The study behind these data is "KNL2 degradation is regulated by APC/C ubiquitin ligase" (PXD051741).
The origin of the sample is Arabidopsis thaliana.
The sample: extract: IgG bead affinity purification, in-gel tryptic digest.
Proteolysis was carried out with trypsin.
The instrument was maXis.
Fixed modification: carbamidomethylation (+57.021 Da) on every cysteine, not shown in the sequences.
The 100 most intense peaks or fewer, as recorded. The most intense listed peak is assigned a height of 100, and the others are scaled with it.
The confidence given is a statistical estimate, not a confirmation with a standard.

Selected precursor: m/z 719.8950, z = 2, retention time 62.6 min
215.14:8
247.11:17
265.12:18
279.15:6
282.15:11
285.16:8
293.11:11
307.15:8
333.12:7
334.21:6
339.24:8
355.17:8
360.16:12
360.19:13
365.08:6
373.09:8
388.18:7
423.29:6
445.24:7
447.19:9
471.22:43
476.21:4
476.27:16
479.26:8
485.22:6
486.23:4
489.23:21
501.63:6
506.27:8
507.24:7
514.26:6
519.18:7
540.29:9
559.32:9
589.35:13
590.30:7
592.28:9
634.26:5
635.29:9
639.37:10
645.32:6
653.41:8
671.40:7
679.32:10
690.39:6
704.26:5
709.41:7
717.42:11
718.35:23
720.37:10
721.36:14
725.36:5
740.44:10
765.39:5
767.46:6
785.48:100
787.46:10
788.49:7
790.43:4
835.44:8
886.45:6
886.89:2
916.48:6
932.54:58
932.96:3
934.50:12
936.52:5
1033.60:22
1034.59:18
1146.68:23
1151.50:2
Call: EYLTFPVLLSEK
Est. probability: 0.99
Other possibilities: nothing close
Molecular formula: C69H107N13O20
Explained intensity: 44%
Fragment matches: 785.48 = y7 | 932.54 = y8 | 1146.68 = y10 | 1033.60 = y9 | 489.23 = b4-H2O | 1034.59 = y9 isotope | 265.12 = a2 | 476.27 = y4 | 589.35 = y5 | 293.11 = b2 | 639.37 = PVLLSE internal | 215.14 = LT internal | 388.18 = b3-H2O | 445.24 = TFPV internal | 507.24 = b4 | 671.40 = y6-NH3 | 423.29 = PVLL internal | 767.46 = y7-H2O